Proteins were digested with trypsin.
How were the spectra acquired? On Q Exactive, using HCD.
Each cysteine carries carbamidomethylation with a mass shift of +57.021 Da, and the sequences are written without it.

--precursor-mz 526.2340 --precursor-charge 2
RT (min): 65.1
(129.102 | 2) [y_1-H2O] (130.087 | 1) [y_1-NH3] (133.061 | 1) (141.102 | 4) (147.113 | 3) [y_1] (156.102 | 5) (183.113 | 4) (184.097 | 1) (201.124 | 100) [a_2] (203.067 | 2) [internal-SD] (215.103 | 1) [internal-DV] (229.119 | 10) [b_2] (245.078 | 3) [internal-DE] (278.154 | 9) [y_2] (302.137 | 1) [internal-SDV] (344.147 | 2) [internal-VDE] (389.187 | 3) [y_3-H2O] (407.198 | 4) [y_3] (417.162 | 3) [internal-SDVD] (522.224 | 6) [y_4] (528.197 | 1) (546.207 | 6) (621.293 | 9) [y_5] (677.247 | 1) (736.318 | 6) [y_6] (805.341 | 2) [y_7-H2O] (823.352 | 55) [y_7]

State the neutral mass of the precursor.
(m/z − 1.00728) × 2 = 1050.453 Da.

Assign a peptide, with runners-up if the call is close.
DISDVDEMK
Match probability: 0.99

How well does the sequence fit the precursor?
theoretical_mz=526.2342; error=-0.5 ppm.

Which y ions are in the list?
y1, y2, y3, y4, y5, y6 and y7.